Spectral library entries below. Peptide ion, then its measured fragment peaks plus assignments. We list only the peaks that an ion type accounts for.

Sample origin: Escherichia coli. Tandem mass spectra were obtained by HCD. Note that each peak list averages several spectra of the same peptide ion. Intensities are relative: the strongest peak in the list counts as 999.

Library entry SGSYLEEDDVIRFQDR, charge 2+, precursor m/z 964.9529
136.076=247 "immonium Y"|175.119=999 "y(1)"|377.149=190 "b(4)-H2O"|
395.160=98 "b(4)"|508.244=114 "b(5)"|524.781=882 "y(8)++"|
582.296=233 "y(9)++"|646.816=265 "y(10)++"|704.352=145 "y(5)-NH3"|
817.441=119 "y(6)-NH3"|915.520=127 "y(7)-H2O"|933.533=199 "y(7)"|
955.951=502 "prec-H2O++"|996.386=101 "b(9)"|1031.540=103 "y(8)-NH3"|
1048.552=120 "y(8)"|1146.564=109 "y(9)-NH3"|1275.608=154 "y(10)-NH3"|
1364.634=114 "b(12)"|1404.669=199 "y(11)-NH3"|1517.738=104 "y(12)-NH3"|
1754.796=613 "b(15)"|1755.773=477 "b(15) isotope"
Match confidence: 0.99

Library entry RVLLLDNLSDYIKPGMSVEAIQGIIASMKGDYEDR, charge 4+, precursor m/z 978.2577
290.146=169 "y(2)"|441.702=55 "y(7)++"|469.295=58 "b(8)++"|
482.345=54 "b(4)"|550.737=58 "y(9)++"|570.325=92 "b(10)++"|
582.250=221 "y(4)"|586.254=77 "y(10)++"|595.428=91 "b(5)"|
601.263=73 "internal-PGMSVE"|642.797=95 "y(11)++"|651.856=71 "b(11)++"|
710.456=193 "b(6)"|727.852=63 "y(13)++"|754.298=356 "y(6)"|
789.717=75 "y(22)+++"|824.500=141 "b(7)"|832.417=115 "y(23)+++"|
838.454=87 "b(23)+++"|882.394=230 "y(7)"|914.468=87 "y(33)++++"|
937.585=110 "b(8)"|948.460=59 "y(17)++"|974.005=54 "prec-NH3++++"|
974.269=73 "prec-NH3++++ isotope"|1008.059=53 "b(18)++"|1008.548=52 "b(18)++ isotope"|
1013.433=145 "y(8)"|1024.622=67 "b(9)"|1041.517=80 "y(19)++"|
1072.575=89 "b(19)++"|1100.465=340 "y(9)"|1108.091=199 "b(20)++"|
1135.543=75 "y(21)++"|1139.641=568 "b(10)"|1164.640=97 "b(21)++"|
1171.503=439 "y(10)"|1175.568=75 "y(22)-NH3++"|1184.072=999 "y(22)++"|
1248.129=135 "y(23)++"|1257.181=133 "b(23)++"|1284.589=359 "y(11)"|
1302.705=457 "b(11)"|1313.716=65 "b(24)++"|1387.795=152 "a(12)"|
1415.790=937 "b(12)"|1454.695=249 "y(13)"|1543.886=196 "b(13)"|
1582.753=151 "y(14)"
Match confidence: 0.99

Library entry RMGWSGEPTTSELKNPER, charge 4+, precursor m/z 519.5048
175.118=431 "y(1)"|401.216=478 "y(3)"|424.557=312 "y(11)+++"|
515.258=693 "y(4)"|531.257=277 "b(4)"|537.287=436 "y(9)++"|
590.292=244 "a(5)"|618.284=296 "b(5)"|636.341=774 "y(11)++"|
636.835=485 "y(11)++ isotope"|643.343=467 "y(5)"|647.315=203 "a(6)"|
675.310=999 "b(6)"|756.440=439 "y(6)"|776.360=558 "a(7)"|
804.339=481 "b(7)"|972.512=462 "y(8)"|1073.539=444 "y(9)"|
1174.586=290 "y(10)"
Match confidence: 0.99

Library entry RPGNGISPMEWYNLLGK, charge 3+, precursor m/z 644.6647
102.056=137 "immonium E"|104.054=113 "immonium M"|129.103=392 "y(1)-H2O"|
130.087=156 "y(1)-NH3"|136.076=999 "immonium Y"|147.113=285 "y(1)"|
159.092=854 "immonium W"|204.135=335 "y(2)"|258.146=151 "internal-GIS"|
317.220=191 "y(3)"|358.144=124 "internal-PME"|390.213=198 "b(8)++"|
482.249=342 "b(5)"|544.347=143 "y(5)"|567.339=226 "a(6)"|
595.333=190 "b(6)"|654.370=213 "a(7)"|664.354=278 "b(7)-H2O"|
682.366=555 "b(7)"|707.411=240 "y(6)"|882.466=140 "a(9)"|
893.491=205 "y(7)"|910.460=127 "b(9)"|1022.534=158 "y(8)"|
1023.539=162 "y(8) isotope"|1039.501=229 "b(10)"
Match confidence: 0.99

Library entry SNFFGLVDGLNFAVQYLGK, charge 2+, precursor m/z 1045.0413
147.113=82 "y(1)"|186.124=140 "y(2)-H2O"|202.082=981 "b(2)"|
204.134=394 "y(2)"|262.118=68 "internal-NF"|267.149=102 "internal-FF-CO"|
295.144=73 "internal-FF"|317.218=271 "y(3)"|321.156=70 "a(3)"|
331.139=63 "b(3)-H2O"|349.150=747 "b(3)"|352.165=164 "internal-FFG"|
465.250=64 "internal-FFGL"|480.282=366 "y(4)"|535.228=126 "b(5)-H2O"|
536.214=204 "b(5)-NH3"|553.239=163 "b(5)"|591.316=186 "y(5)-NH3"|
608.341=469 "y(5)"|638.331=143 "a(6)"|648.313=119 "b(6)-H2O"|
649.299=259 "b(6)-NH3"|666.324=223 "b(6)"|707.410=290 "y(6)"|
748.368=108 "b(7)-NH3"|765.393=87 "b(7)"|778.446=257 "y(7)"|
925.513=197 "y(8)"|1039.556=315 "y(9)"|1152.639=99 "y(10)"|
1209.662=406 "y(11)"|1307.669=79 "y(12)-NH3"|1324.689=999 "y(12)"|
1423.757=627 "y(13)"|1536.839=117 "y(14)"|1593.863=384 "y(15)"|
1740.933=97 "y(16)"
Match confidence: 0.99